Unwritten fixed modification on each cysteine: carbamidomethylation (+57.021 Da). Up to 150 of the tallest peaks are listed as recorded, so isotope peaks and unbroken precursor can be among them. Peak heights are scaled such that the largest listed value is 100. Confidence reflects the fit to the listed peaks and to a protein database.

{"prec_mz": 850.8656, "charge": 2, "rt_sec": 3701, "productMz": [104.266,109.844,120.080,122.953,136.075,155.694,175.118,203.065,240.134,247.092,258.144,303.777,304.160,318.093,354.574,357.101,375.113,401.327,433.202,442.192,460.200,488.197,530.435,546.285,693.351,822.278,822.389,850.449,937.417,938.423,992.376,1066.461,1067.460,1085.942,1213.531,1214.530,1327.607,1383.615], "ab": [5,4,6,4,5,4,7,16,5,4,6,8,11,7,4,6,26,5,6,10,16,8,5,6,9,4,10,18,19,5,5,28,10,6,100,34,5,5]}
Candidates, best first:
1. SDDGIFEDEFIEER (confidence 0.99)
Molecular formula: C73H105N17O30
Calculated monoisotopic mass: 1699.7213 Da
Matched intensity: 75%
From protein: Sorting nexin-3 (LOC116286972, A0A6P8GYY9)
Measured neutral mass: 1699.717 Da
Order not fixed by the main ion series: S1-D2
Ions assigned: 1213.531: y_9; 1214.530: y_9 isotope; 1066.461: y_8; 375.113: b_4; 937.417: y_7; 203.065: b_2; 460.200: a_5; 304.160: y_2; 1067.460: y_8 isotope; 822.389: y_6; 693.351: y_5; 488.197: b_5; 175.118: y_1; 318.093: b_3; 546.285: y_4; 120.080: immonium F; 357.101: b_4-H2O; 433.202: y_3; 938.423: y_7 isotope

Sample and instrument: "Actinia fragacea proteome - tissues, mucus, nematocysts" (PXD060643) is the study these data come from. The origin of the sample is Actinia fragacea. Digestion of the proteins employed trypsin. For these measurements the instrument was Q Exactive HF and fragmentation was done by HCD.